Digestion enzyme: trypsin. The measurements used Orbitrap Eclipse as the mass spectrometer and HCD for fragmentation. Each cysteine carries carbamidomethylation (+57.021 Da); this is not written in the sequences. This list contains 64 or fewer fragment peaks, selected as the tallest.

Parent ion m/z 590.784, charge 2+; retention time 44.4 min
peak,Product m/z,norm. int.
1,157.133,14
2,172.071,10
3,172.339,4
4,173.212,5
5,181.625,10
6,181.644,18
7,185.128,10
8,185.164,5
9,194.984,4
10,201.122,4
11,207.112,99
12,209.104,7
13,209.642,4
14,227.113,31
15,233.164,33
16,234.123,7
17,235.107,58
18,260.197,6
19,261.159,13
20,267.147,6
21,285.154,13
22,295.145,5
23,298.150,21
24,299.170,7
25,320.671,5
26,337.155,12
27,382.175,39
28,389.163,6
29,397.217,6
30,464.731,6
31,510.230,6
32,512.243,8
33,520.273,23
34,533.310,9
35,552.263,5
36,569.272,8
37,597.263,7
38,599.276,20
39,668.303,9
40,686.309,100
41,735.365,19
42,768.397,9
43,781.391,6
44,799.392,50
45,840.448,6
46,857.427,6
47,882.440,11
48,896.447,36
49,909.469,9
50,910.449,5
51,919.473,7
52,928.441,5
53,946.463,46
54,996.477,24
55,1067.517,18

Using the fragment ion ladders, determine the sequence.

A neutral mass of 1179.553 Da follows from the precursor at m/z 590.784 with charge 2+.

y series, C-terminal end first, starting from the mass of water plus a proton (19.018):
y2 227.113: +208.095 = possibly A + H (order not shown)
y3 298.150: +71.037 = A
y4 397.217: +99.067 = V
y5 512.243: +115.026 = D
y6 599.276: +87.033 = S
y7 686.309: +87.033 = S
y8 799.392: +113.083 = L/I
y9 946.463: +147.071 = F
From the last y ion up to MH+: 234.10 = possibly A + Y, or F + S, or H + P (order not shown)

Series: b; read from: N-terminus; start: a proton (1.007):
b2 235.107: +234.100 = possibly A + Y, or F + S, or H + P (order not shown)
b3 382.175: +147.068 = F

Combined: {234.100}FLSSDVA{208.095}. These steps give only the mass of each gap. Any L could be I.

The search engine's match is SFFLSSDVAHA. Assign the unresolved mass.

Gap 234.100 -> SF (234.100)
Gap 208.095 -> HA (208.096)
Peptide mass: 1179.556 Da (calculated).

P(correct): 0.99
Fragment annotation:
227.113 y2 +HA
298.150 y3 +A
397.217 y4 +V
512.243 y5 +D
599.276 y6 +S
686.309 y7 +S
799.392 y8 +L
946.463 y9 +F
235.107 b2 +SF
382.175 b3 +F
209.104 y2-H2O
668.303 y7-H2O
928.441 y9-H2O
464.731 y9-H2O 2+
207.112 a2
201.122 LS internal
233.164 FL-CO internal
261.159 FL internal
267.147 FF-CO internal
295.145 FF internal
389.163 SSDV internal